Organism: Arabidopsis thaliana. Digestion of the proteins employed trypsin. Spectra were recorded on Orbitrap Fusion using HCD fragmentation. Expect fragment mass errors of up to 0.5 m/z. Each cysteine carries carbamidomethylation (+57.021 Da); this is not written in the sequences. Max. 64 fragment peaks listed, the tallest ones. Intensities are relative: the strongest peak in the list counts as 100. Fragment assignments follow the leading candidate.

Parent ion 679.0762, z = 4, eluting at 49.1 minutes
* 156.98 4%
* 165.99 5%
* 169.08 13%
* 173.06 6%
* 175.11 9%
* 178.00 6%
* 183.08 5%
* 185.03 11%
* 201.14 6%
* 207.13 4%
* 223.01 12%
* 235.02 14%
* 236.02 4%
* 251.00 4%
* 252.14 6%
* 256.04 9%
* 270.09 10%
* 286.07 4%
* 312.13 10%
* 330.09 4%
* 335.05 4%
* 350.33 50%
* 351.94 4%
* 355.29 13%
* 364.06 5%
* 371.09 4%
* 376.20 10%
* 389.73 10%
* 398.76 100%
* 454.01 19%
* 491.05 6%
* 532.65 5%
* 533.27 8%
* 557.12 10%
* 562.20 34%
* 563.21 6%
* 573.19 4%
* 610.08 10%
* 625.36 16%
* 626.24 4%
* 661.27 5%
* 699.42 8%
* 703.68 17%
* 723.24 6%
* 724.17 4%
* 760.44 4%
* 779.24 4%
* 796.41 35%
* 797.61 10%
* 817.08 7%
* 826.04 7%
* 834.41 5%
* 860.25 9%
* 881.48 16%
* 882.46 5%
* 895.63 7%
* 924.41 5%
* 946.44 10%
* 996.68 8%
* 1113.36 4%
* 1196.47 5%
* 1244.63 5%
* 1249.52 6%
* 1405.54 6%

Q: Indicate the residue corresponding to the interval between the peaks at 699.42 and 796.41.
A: Here the gap is 96.99, a match for proline (P) with its residue mass of 97.05.

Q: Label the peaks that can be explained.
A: y1 at 175.11; y3 at 376.20; y5 at 562.20; y6 at 699.42; y6^2 at 350.33; y7 at 796.41; y7^2 at 398.76; y12 at 1249.52; y14 at 1405.54; y14^2 at 703.68; y17^2 at 860.25; y18^2 at 895.63; y19^2 at 946.44; y20^2 at 996.68; b2 at 251.00; b9 at 924.41; b3-H2O at 330.09; y5 isotope at 563.21

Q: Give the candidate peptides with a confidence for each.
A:
1. YSPATTTTTASLIGVHGSGDPHADNSR	99%

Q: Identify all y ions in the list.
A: y1, y3, y5, y6, y7, y12, y14, y17, y18, y19 and y20.

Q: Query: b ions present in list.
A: b2 and b9.

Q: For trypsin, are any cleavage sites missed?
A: No missed cleavages.

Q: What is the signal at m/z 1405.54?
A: m/z 1405.54, ion y14, the last 14 residues (GVHGSGDPHADNSR), charge 1+.